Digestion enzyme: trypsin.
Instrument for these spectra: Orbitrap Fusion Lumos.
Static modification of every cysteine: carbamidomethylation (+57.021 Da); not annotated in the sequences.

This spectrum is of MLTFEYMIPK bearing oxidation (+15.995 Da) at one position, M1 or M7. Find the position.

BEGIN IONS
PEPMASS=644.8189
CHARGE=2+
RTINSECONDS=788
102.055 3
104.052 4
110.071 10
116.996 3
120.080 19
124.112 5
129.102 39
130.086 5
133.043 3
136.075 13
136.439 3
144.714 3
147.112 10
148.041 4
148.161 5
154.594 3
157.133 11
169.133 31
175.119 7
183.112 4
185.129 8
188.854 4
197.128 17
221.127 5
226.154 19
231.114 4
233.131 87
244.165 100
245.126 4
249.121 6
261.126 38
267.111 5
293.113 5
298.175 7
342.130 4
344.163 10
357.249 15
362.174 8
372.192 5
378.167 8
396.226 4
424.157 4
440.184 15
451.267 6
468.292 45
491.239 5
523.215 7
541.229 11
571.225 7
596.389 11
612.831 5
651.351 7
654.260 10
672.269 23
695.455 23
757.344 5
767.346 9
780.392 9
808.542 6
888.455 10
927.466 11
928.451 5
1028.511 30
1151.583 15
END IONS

M[+15.9949]LTFEYMIPK, modified at M1. Fits M1, not M7: b2 at 261.126, y7 at 927.466 and y8 at 1028.511.

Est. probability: 99%
Ions assigned: 147.112 y1 | 244.165 y2 | 357.249 y3 | 651.351 y5 | 780.392 y6 | 927.466 y7 | 1028.511 y8 | 261.126 b2 | 362.174 b3 | 129.102 y1-H2O | 130.086 y1-NH3 | 226.154 y2-H2O | 197.128 b2-CH4SO | 298.175 b3-CH4SO | 344.163 b3-H2O | 233.131 a2 | 221.127 TF-CO internal | 231.114 TF-H2O internal | 249.121 TF internal | 293.113 EY internal | 378.167 TFE internal | 440.184 FEY internal | 541.229 TFEY internal | 571.225 FEYM internal | 102.055 immonium E | 104.052 immonium M | 120.080 immonium F | 136.075 immonium Y